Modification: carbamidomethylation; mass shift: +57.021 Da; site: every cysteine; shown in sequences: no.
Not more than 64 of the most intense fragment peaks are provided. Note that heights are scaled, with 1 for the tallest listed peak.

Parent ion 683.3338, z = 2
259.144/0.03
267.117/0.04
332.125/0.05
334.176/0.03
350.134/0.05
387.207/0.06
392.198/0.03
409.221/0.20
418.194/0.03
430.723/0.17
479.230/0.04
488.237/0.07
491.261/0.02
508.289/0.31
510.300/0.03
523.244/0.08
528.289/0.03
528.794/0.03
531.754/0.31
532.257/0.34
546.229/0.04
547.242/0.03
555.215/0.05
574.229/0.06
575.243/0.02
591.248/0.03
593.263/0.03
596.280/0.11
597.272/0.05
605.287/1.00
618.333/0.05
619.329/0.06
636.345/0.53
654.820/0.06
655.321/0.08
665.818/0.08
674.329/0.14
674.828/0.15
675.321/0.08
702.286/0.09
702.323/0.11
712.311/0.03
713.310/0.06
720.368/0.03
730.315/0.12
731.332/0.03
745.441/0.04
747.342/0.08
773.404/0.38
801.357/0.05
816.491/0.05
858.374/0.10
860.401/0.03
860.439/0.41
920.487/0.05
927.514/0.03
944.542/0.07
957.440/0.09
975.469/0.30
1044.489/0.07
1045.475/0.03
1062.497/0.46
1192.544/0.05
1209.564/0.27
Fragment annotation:
- 332.125: int FSD-H2O
- 334.176: int VFS
- 350.134: int FSD
- 387.207: y6++
- 392.198: y3-NH3
- 409.221: y3
- 430.723: y7++
- 479.230: b9++
- 488.237: y8++
- 491.261: y4-NH3
- 508.289: y4
- 523.244: y9-NH3++
- 531.754: y9++
- 532.257: y9++ isotope
- 575.243: b6-H2O
- 593.263: b6
- 596.280: b11++
- 605.287: y10++
- 619.329: y5-NH3
- 636.345: y5
- 654.820: y11++
- 655.321: y11++ isotope
- 674.329: precursor-H2O++
- 674.828: precursor-NH3++
- 702.323: a7
- 712.311: b7-H2O
- 730.315: b7
- 773.404: y6
- 858.374: b8
- 860.439: y7
- 957.440: b9
- 975.469: y8
- 1044.489: y9-H2O
- 1045.475: y9-NH3
- 1062.497: y9
- 1192.544: y10-NH3
- 1209.564: y10
Assignment: GVFSDSHQVYAR
Certainty: 0.99
Molecular formula: C60H88N18O19 | Precursor error: +4.2 ppm | Share of listed intensity explained: 84% | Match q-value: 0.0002 | Neutral mass: 1364.653 Da | Order taken from the database: Y10-A11

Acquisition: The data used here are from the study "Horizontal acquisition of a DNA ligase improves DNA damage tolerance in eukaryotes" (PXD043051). Sample: Adineta vaga. Recorded for this sample: material: whole animal soluble protein extract. The proteins underwent trypsin digestion. The experiment used timsTOF Pro as its mass spectrometer.